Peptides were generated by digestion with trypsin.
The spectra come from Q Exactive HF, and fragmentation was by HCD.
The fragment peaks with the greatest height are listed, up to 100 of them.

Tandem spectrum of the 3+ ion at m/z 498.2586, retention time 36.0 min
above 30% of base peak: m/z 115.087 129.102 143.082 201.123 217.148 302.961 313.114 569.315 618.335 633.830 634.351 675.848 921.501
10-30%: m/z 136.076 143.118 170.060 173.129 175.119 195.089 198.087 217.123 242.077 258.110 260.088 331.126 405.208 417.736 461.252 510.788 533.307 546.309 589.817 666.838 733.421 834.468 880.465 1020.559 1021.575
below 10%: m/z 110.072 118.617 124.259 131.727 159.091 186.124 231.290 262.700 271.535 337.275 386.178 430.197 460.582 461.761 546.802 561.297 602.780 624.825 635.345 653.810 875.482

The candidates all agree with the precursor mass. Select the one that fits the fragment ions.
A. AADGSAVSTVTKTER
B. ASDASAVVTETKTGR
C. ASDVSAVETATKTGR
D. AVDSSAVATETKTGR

The answer is A. b and y ions matched in the spectrum: 17 for A, 1 for B, 1 for C and 1 for D.

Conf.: 99%
Labelled peaks:
a2	115.087
b2	143.082
TV-CO internal	173.129
y1	175.119
TV internal	201.123
DGS-H2O internal	242.077
b3	258.110
DGS internal	260.088
ADGS internal	331.126
y3	405.208
y7^2	417.736
y8^2	461.252
y9^2	510.788
y4	533.307
y10^2	546.309
y11^2	589.817
y12^2	618.335
y5	634.351
y13-H2O^2	666.838
y13^2	675.848
y6	733.421
y7	834.468
y8	921.501
y9	1020.559